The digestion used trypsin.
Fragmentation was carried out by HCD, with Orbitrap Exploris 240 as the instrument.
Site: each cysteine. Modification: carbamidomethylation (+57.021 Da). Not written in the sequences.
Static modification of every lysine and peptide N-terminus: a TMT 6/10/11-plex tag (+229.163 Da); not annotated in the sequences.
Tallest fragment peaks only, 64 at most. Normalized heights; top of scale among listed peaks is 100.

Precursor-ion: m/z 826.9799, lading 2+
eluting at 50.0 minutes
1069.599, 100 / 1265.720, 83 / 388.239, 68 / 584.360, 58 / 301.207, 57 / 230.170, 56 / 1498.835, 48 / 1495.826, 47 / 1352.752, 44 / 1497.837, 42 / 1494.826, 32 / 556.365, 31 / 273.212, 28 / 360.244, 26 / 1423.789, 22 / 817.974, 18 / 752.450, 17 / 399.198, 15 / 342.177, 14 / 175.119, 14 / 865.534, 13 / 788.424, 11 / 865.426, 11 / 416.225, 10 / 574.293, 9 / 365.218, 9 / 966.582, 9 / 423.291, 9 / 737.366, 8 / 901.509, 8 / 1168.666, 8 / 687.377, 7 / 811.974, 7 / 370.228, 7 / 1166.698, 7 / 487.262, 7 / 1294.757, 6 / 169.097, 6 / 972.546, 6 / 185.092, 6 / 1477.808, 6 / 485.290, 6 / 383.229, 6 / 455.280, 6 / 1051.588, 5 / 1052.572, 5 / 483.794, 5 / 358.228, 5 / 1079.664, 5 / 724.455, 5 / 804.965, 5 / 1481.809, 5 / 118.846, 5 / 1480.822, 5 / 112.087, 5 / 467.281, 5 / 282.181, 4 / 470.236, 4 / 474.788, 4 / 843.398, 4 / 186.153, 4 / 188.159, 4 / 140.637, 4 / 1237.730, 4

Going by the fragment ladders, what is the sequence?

Precursor at m/z 826.9799 and 2+, hence neutral mass 1651.945 Da.

Here is the y series, read from the C-terminus and starting from water plus a proton (19.018):
y1 175.119: +156.101 = R
y ion 416.225: +241.106 = a gap that this step does not resolve
y ion 487.262: +71.037 = A
y ion 574.293: +87.031 = S
y ion 687.377: +113.084 = L/I
y ion 788.424: +101.047 = T
y ion 901.509: +113.085 = L/I
y ion 972.546: +71.037 = A
y ion 1069.599: +97.053 = P
y ion 1168.666: +99.067 = V
y ion 1265.720: +97.054 = P
y ion 1352.752: +87.032 = S
Final y -> MH+: 300.20 = A with the terminal +229.16

b series read N-terminus first; origin at a proton (1.007):
b1 301.207: +300.200 = A with the terminal +229.16
b2 388.239: +87.032 = S
b3 485.290: +97.051 = P
b4 584.360: +99.070 = V
b6 752.450: +168.090 = a gap that may be A + P (this step gives no order)
b7 865.534: +113.084 = L/I
b8 966.582: +101.048 = T
b9 1079.664: +113.082 = L/I
b10 1166.698: +87.034 = S
b11 1237.730: +71.032 = A
b12 1294.757: +57.027 = G
Delta mass, final b ion to full peptide (MH+ minus water): 340.18 = a gap that this step does not resolve

b 1294.757 plus y 175.119 differs from the neutral mass plus two protons by 184.08 = a gap that may be P + S (this step gives no order)

From these steps alone: ASPVPALTLSAG[184.08]R. Read L as L or I.

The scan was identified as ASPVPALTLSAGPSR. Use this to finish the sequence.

184.08 Da is PS, whose residues add up to 184.085.
Its calculated mass is 1651.946 Da, and the precursor gives 1651.945.

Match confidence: 99%
Peaks accounted for:
ion	m/z
y1 +R	175.119
y4 +GPS	416.225
y5 +A	487.262
y6 +S	574.293
y7 +L	687.377
y8 +T	788.424
y9 +L	901.509
y10 +A	972.546
y11 +P	1069.599
y12 +V	1168.666
y13 +P	1265.720
y14 +S	1352.752
b1 +A	301.207
b2 +S	388.239
b3 +P	485.290
b4 +V	584.360
b6 +PA	752.450
b7 +L	865.534
b8 +T	966.582
b9 +L	1079.664
b10 +S	1166.698
b11 +A	1237.730
b12 +G	1294.757
y3-17	342.177
y4-17	399.198
y5-17	470.236
y11-18	1051.588
y11-17	1052.572
b2-18	370.228
b3-18	467.281
a1	273.212
a2	360.244
a4	556.365
a6	724.455
prec-18^2	817.974
internal PA	169.097
internal SP	185.092
internal PAL	282.181
internal PVPA	365.218
internal PALT	383.229
Imm-R-17	112.087
tag ion	230.170